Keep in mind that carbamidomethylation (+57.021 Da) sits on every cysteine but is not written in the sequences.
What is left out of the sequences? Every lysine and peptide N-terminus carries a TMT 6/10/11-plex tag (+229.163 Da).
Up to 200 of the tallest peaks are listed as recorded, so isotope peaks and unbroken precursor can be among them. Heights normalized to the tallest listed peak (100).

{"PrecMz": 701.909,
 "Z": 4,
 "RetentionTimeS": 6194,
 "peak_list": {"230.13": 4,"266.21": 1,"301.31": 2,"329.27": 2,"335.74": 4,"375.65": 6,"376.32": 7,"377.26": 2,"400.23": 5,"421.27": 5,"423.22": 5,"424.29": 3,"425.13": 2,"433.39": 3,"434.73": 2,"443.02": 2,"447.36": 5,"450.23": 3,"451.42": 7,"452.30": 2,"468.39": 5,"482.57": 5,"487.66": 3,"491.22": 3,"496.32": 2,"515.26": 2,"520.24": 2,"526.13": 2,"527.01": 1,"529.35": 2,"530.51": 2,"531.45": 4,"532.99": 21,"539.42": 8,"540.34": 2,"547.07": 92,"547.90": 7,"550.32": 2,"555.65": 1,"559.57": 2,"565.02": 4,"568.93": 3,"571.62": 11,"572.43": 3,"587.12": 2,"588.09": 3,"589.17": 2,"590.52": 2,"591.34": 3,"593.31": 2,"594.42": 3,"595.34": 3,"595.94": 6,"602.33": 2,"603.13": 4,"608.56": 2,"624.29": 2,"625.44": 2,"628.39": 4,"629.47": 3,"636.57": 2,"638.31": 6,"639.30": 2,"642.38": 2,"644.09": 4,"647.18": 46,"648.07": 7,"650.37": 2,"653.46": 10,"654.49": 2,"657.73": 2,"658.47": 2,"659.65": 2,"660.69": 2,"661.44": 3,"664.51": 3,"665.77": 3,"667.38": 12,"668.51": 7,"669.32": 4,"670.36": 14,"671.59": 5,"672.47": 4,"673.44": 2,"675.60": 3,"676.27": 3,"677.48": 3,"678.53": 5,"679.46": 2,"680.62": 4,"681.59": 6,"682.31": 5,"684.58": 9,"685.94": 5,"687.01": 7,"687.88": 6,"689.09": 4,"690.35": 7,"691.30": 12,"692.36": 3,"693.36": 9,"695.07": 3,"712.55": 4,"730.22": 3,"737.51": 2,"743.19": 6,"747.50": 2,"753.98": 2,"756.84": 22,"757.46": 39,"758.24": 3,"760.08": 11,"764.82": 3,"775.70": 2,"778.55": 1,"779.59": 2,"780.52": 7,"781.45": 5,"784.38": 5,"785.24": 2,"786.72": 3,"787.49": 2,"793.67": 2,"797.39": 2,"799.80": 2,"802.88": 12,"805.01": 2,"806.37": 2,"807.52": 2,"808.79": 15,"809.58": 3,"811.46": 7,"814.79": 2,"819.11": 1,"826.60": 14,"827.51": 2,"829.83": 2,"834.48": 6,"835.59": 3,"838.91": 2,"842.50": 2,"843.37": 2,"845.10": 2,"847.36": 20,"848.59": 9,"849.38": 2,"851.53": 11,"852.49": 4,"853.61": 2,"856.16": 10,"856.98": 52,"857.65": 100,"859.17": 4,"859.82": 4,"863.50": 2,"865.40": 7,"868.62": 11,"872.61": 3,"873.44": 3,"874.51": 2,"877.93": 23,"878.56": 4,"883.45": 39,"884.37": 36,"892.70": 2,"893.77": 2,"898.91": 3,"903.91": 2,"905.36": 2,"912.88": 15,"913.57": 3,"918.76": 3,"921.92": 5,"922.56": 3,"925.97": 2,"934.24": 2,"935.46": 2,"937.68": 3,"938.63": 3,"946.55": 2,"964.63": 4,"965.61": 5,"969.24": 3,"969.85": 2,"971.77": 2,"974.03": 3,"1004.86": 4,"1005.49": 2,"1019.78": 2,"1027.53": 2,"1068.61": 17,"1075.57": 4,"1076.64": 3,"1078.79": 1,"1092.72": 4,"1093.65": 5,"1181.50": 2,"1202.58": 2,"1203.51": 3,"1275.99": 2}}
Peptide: VGQRPPVEPPPEPTLLALQRPQR
Estimated confidence: firm
Runners-up: nothing close
Backbone bonds with an ion: 11 of 22; Source protein: Histone deacetylase 7 (HDAC7, Q8WUI4); Residues: 5-27; Taxon: Homo sapiens; Order not shown by the fragments: V1-R4, P5-E8, P11-E12, P13-T14, Q19-R20, P21-Q22
Annotated peaks: 400.23 is y3; 539.42 is y14(3+) or y4-NH3; 547.07 is b8(2+); 571.62 is y15(3+); 647.18 is y11(2+); 653.46 is b4-NH3; 654.49 is b4-NH3 M+1; 667.38 is y5-NH3; 668.51 is y5-NH3 M+1; 670.36 is b4; 684.58 is y5; 756.84 is b12(2+); 760.08 is y13(2+); 797.39 is y6; 802.88 is b20(3+); 808.79 is y14(2+); 851.53 is y7-NH3; 852.49 is y7-NH3 M+1; 856.16 is b14(2+); 856.98 is y15(2+); 868.62 is y7; 877.93 is b22(3+); 912.88 is b15(2+) or y16-H2O(2+); 1092.72 is b8

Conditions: Organism(s): Homo sapiens. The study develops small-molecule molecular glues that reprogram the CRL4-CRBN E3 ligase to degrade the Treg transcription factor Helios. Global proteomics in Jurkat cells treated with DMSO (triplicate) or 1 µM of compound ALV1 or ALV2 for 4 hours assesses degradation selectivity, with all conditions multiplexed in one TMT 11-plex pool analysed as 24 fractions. Experimental condition: run type: fraction series; strain: Jurkat; material: cells; health: T-cell acute lymphoblastic leukemia cell line; time: 4 hours; tmt channels: vehicle (DMSO) x3, ALV1 1 µM, ALV2 1 µM; fraction: 8. The protease used was trypsin. The peptide ions were fragmented by CID; the mass spectrometer was Orbitrap Fusion Lumos. Fragment tolerance: 0.5 m/z.